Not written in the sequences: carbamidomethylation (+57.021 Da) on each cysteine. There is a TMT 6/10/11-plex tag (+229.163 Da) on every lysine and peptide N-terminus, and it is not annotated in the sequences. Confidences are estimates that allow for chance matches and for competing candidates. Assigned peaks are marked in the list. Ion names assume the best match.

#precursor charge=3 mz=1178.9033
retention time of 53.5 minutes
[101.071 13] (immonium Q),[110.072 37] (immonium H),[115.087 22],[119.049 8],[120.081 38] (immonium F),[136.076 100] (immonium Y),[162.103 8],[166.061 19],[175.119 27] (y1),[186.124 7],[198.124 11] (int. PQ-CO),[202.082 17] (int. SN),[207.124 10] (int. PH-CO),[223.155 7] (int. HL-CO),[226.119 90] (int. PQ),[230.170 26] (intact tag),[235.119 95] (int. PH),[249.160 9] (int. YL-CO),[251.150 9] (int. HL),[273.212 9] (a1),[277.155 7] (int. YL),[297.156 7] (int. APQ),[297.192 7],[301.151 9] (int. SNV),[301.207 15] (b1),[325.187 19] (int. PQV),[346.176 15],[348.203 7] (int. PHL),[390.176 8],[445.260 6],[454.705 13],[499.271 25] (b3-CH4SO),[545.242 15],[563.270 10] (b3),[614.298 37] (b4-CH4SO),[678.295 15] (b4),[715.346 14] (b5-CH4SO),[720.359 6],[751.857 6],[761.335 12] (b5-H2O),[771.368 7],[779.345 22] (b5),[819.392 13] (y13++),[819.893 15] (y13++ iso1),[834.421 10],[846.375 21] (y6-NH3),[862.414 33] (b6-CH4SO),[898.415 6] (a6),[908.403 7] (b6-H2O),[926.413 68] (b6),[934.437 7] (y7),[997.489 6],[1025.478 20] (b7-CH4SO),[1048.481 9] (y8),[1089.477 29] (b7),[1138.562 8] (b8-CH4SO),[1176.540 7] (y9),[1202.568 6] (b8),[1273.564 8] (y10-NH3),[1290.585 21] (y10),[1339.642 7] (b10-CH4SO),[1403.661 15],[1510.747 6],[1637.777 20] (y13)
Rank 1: AM(ox)DDTFYLSNVAPQVPHLNQNAW(diox)NNLER (85%)
Mods: oxidation on M2 and dioxidation on W23
Protein match: Endonuclease G, mitochondrial (Endog, O08600)
Location: 151-178
Measured neutral mass: 3533.688 Da
Order taken from the database: M2-D3, S9-V15, P16-L18, A22-E27

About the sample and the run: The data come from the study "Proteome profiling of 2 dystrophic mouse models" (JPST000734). Source organism: Mus musculus. Conditions of this sample: strain: C57BL/6 background; material: tibialis anterior muscle; health: mixed: healthy and Duchenne muscular dystrophy models; time: 16 weeks of age; multiplexed genotypes: wild type, mdx, mdx52 (3 mice each); fraction: IEF fraction 50. Digestion was done with trypsin. Precursors were fragmented using HCD; instrument: Q Exactive.